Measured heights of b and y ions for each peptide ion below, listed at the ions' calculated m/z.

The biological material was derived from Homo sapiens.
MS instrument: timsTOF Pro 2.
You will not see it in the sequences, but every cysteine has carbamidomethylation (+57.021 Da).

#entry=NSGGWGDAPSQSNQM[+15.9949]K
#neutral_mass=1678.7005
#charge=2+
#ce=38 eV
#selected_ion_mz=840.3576
#MZ	rel. int.	Ion
674.253	1000	b7
259.104	935	b3
422.207	875	y3
842.343	820	b9
294.148	809	y2
935.425	787	y8
559.226	688	b6
838.372	612	y7
502.204	552	b5
623.282	514	y5
1121.489	459	y10
1006.462	383	y9
745.290	306	b8
1364.590	126	y12

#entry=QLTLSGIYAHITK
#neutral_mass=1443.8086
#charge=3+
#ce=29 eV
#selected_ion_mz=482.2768
#MZ	rel. int.	Ion
732.404	1000	y6
498.303	892	y4
495.274	593	y9^2
423.248	496	y7^2
569.341	444	y5
902.509	439	y8
551.816	410	y10^2
366.706	402	y6^2
845.488	362	y7
649.859	342	b12^2
713.419	299	b7
361.245	296	y3
600.335	288	b6
989.541	242	y9
1102.625	228	y10

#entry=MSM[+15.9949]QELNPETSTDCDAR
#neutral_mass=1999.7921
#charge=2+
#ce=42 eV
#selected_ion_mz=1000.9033
#MZ	rel. int.	Ion
521.214	1000	y4
636.241	991	y5
736.300	774	b6
623.216	730	b5
850.343	539	b7
494.174	496	b4

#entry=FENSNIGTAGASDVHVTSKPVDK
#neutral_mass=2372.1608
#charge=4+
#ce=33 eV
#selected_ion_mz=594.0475
#MZ	rel. int.	Ion
592.236	1000	b5
458.261	968	y4
720.378	823	y14^2
656.349	794	y12^2
505.785	669	y9^2
555.319	653	y10^2
612.833	646	y11^2
834.931	576	y17^2
755.897	553	y15^2
262.140	531	y2
705.320	501	b6
387.721	424	y7^2
934.427	424	b9
774.436	421	y7
478.193	386	b4
873.504	383	y8
277.118	370	b2
673.388	370	y6
806.420	363	y16^2
391.161	351	b3
1010.563	338	y9
863.389	331	b8
691.867	293	y13^2
361.208	286	y3
891.473	286	y18^2
762.342	225	b7

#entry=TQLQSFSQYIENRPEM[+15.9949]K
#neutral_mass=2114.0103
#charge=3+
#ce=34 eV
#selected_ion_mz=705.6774
#MZ	rel. int.	Ion
343.198	1000	b3
822.888	977	y13^2
943.459	851	y15^2
911.442	832	b15^2
471.256	752	b4
598.292	706	y9^2
230.114	687	b2
920.447	664	b8
520.244	626	y4
705.838	542	y11^2
846.921	514	b14^2
919.430	509	y7
705.357	481	b6
779.372	477	y12^2
558.288	472	b5
1007.489	425	y16^2
1032.514	425	y8
886.917	346	y14^2
460.219	299	y7^2
790.388	266	y6

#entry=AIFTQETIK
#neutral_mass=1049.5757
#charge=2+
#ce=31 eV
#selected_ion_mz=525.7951
#MZ	rel. int.	Ion
866.462	1000	y7
719.393	699	y6
791.393	411	b7
561.303	307	b5
618.346	296	y5
490.287	285	y4

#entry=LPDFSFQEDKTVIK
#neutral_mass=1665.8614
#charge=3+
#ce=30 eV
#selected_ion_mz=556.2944
#MZ	rel. int.	Ion
554.306	1000	y9^2
728.870	708	y12^2
352.221	633	y6^2
777.396	537	y13^2
671.356	511	y11^2
473.239	496	b4
588.408	489	y5
1107.604	456	y9
597.822	448	y10^2
1341.705	444	y11
707.340	337	b6
832.477	330	y7
560.271	322	b5
703.435	296	y6
960.536	256	y8

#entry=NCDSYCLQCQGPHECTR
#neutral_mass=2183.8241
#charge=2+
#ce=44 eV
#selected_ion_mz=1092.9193
#MZ	rel. int.	Ion
390.108	1000	b3
799.352	699	y6
1272.521	672	y10
913.318	664	b7
856.373	372	y7